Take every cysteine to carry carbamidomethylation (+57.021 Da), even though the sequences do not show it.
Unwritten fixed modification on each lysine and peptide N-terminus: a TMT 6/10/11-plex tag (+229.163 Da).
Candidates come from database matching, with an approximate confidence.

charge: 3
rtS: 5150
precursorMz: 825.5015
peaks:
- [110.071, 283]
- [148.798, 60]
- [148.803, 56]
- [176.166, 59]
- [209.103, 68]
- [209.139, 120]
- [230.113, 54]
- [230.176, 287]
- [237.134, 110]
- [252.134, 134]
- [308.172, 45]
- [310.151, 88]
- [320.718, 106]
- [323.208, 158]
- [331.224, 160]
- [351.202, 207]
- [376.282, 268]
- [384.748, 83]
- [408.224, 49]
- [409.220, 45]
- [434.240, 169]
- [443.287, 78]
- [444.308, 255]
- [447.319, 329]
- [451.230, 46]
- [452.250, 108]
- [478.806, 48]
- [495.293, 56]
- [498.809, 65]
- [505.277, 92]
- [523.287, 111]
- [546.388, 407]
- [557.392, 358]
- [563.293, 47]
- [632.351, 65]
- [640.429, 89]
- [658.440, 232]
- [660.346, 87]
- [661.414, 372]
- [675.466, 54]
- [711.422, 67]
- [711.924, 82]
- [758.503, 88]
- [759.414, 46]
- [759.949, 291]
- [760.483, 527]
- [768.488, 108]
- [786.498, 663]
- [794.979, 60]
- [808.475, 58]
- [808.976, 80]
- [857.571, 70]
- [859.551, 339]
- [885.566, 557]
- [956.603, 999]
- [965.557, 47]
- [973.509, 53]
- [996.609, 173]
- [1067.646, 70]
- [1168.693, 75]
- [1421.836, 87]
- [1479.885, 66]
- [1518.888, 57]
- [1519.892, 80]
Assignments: 376.28 = y1, 447.32 = y2, 546.39 = y3, 661.41 = y4, 760.48 = y5, 859.55 = y6, 996.61 = y7, 498.81 = y7++, 1067.65 = y8, 1168.69 = y9, 1421.84 = y12, 711.42 = y12++, 1518.89 = y13, 759.95 = y13++, 331.22 = b1, 444.31 = b2, 557.39 = b3, 658.44 = b4, 786.50 = b5, 885.57 = b6, 956.60 = b7, 808.48 = b14++, 640.43 = b4-H2O, 768.49 = b5-H2O, 758.50 = a5, 857.57 = a6, 209.10 = int(AH), 209.14 = int(HV-CO), 230.11 = int(TQ), 237.13 = int(HV), 252.13 = int(PPG), 308.17 = int(AHV), 310.15 = int(TAH), 351.20 = int(PPGV), 409.22 = int(VTAH), 451.23 = int(HVVD), 452.25 = int(PPGVT), 523.29 = int(PPGVTA), 563.29 = int(PGVTAH), 110.07 = H immonium, 711.92 = y12++ iso1, 808.98 = b14++ iso1, 1519.89 = y13 iso1
Possible peptides:
#1 TLLTQVAPPGVTAHVVDVAK - confident
Modified residues: only the fixed ones
Elemental formula: C107[13C]8H194N26[15N]2O31
Monoisotopic mass: 2473.4674 Da
Explained intensity: 83%
Cleavages seen: 17 of 19
Protein: PTS system mannose-specific EIIAB component (manX, P69799)
Location: 206-225
Species: Escherichia coli
Neutral mass: 2473.483 Da
Order taken from the database: P9-V11

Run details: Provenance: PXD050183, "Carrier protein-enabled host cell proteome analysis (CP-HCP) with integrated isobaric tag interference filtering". Origin (species): Escherichia coli. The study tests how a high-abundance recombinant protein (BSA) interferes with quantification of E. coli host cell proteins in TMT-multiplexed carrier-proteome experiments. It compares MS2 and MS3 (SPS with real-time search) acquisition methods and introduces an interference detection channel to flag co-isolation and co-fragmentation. Conditions of this sample: strain: DH5-alpha; material: cell lysate digest; medium: LB broth. Protease used: trypsin. Spectra from Orbitrap Fusion, fragmentation method HCD.